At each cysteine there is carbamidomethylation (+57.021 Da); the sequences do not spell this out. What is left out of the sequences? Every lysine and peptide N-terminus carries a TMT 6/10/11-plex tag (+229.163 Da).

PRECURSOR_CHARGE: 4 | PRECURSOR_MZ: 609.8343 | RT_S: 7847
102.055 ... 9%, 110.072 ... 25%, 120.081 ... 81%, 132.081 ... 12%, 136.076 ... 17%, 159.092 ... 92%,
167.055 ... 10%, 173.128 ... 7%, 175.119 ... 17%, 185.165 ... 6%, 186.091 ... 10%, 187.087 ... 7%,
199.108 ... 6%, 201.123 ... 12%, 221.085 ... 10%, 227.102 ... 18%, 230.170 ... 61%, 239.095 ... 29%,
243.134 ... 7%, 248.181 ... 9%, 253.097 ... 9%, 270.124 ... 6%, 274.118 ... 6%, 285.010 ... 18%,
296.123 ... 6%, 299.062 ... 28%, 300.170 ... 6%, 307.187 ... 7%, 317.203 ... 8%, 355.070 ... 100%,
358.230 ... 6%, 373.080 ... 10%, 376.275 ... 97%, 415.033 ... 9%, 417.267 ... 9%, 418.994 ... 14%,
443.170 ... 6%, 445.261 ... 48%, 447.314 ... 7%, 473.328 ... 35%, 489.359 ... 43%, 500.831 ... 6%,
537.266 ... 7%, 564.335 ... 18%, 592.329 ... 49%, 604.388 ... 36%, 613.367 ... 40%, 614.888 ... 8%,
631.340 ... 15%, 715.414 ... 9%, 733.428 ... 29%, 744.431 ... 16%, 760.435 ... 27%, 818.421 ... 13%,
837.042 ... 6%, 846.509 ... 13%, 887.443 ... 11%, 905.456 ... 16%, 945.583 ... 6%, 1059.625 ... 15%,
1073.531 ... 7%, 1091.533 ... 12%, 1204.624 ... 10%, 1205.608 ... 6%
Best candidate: SQFPESWLWTVIEDLK (near certain)
Modified residues: only the fixed ones | Elemental formula: C110[13C]8H176N22[15N]2O31 | Monoisotopic mass: 2435.3142 Da | Error: -2.5 ppm | Cleavages seen: 13 of 15 | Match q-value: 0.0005 | Precursor neutral mass: 2435.308 Da
Peaks accounted for: 376.275 y1, 489.359 y2, 604.388 y3, 733.428 y4, 846.509 y5, 945.583 y6, 317.203 b1, 445.261 b2, 592.329 b3, 818.421 b5, 905.456 b6, 1091.533 b7, 1204.624 b8, 715.414 y4-H2O, 887.443 b6-H2O, 1073.531 b7-H2O, 417.267 a2, 564.335 a3, 173.128 int TV-CO, 199.108 int PE-CO, 201.123 int TV, 227.102 int PE, 243.134 int IE, 274.118 int SW, 300.170 int WL, 102.055 imm E, 120.081 imm F, 159.092 imm W, 230.170 cleaved tag

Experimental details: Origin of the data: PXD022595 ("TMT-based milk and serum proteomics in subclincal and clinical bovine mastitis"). The sample material stems from Bos taurus. Naturally occurring bovine mastitis was studied by quantifying milk and serum proteome changes in healthy cows, cows with subclinical mastitis and cows with clinical mastitis. Samples from individual cows were TMT sixplex labelled together with a pooled internal standard and analysed by shotgun LC-MS/MS; these runs are the serum sets. Digested with trypsin. MS instrument: Q Exactive.